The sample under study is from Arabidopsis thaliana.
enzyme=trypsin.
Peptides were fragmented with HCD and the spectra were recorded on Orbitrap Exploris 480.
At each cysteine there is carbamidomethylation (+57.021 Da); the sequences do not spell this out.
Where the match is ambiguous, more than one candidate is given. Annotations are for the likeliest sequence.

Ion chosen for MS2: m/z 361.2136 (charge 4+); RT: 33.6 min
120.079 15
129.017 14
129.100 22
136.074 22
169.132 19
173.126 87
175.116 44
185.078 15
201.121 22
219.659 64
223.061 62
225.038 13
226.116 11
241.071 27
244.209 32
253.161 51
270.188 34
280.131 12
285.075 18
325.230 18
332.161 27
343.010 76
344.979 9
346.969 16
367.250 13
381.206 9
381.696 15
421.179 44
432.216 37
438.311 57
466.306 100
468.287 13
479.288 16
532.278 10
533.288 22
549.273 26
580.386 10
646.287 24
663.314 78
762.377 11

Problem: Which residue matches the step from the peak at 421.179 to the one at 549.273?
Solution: That is a gap of 128.094, so it matches lysine (K) (residue mass 128.095).

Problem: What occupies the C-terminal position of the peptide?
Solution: R = arginine.

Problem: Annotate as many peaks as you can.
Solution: 466.306 = b4; 173.126 = int(TV-CO); 663.314 = y5; 438.311 = a4; 253.161 = b2-NH3; 175.116 = y1; 421.179 = y3; 432.216 = y7²⁺; 270.188 = b2; 332.161 = y5²⁺; 549.273 = y4; 646.287 = y5-NH3; 201.121 = int(TV); 381.696 = y6²⁺; 762.377 = y6

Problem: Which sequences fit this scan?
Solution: IRPVLTVNKMDR (prob. 0.99)

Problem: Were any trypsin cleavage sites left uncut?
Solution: 1, on the C-terminal side of K9.

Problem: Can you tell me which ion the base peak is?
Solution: What appears at m/z 466.306 is b4, namely the first 4 residues (IRPV), charge 1+.

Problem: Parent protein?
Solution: Elongation factor 2 (LOS1, Q9ASR1), residues 151 to 162 (shared; other genes: 5).

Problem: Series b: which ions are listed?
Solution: b2 and b4.